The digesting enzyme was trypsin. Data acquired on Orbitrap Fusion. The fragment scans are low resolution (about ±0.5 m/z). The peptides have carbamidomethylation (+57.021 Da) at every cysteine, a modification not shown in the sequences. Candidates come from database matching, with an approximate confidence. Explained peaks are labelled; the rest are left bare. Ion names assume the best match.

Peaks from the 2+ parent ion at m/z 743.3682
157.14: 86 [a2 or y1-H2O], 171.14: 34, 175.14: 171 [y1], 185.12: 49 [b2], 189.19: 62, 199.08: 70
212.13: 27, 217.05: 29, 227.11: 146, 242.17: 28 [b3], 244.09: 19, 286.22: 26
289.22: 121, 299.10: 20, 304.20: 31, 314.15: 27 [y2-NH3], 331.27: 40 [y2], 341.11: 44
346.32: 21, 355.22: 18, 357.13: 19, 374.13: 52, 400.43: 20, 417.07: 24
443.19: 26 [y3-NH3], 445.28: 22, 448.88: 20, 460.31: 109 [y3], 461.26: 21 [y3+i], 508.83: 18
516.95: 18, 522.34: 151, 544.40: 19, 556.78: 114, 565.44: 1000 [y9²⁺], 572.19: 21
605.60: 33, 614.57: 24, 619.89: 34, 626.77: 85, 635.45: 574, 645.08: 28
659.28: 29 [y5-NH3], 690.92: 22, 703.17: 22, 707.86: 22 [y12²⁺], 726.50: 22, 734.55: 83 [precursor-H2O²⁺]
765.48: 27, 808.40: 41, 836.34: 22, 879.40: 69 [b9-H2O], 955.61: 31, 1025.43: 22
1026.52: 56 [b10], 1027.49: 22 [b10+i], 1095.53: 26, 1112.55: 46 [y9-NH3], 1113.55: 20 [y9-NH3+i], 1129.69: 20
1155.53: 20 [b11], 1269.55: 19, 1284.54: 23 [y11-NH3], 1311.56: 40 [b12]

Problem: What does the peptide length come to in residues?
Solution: 13 residues long.

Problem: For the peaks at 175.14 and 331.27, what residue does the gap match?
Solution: The residue mass of arginine (R) is 156.10, which matches the gap of 156.13.

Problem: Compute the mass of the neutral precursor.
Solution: Applying (m/z − 1.00728) × 2 yields 1484.722 Da.

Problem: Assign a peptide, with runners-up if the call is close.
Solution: ALGDPNELSEERR
Probability correct: 0.99

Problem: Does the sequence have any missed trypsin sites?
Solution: 1; cleavage was missed after R12.